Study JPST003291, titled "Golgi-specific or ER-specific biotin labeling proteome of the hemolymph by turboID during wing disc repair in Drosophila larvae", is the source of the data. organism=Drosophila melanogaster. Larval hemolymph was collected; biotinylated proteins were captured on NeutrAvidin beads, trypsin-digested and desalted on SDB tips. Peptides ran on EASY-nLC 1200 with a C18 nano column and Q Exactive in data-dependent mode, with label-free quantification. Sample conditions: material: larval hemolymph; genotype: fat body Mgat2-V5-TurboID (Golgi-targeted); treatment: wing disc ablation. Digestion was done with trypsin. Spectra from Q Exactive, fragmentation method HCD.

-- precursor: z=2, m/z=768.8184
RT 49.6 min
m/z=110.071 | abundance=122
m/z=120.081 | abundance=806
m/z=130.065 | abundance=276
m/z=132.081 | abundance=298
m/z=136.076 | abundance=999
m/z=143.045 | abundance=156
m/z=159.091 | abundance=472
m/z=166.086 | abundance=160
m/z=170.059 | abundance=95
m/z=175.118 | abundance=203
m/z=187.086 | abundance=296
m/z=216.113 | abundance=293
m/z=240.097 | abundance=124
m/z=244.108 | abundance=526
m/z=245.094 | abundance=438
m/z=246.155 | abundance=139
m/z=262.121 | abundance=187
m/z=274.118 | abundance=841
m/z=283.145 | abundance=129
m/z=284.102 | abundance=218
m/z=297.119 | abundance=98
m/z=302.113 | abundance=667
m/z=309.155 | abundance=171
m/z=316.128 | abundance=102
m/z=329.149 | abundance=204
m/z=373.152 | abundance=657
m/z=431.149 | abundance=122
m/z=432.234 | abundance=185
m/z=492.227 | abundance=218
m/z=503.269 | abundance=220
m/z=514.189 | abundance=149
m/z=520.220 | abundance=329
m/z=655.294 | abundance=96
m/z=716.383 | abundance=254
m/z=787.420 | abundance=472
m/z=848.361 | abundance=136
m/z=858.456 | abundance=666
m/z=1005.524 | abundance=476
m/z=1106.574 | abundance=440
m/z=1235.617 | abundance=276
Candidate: GWEQGMPM(ox)QFYF (prob. 65%); alternatively something else (prob. 35%)
Precursor neutral mass: 1535.622 Da
Identified fragments:
m/z 120.081: immonium F
m/z 136.076: immonium Y
m/z 159.091: immonium W
m/z 166.086: y1
m/z 216.113: a2
m/z 244.108: b2
m/z 329.149: y2
m/z 373.152: b3
m/z 520.220: int. PM(ox)QF
m/z 848.361: y6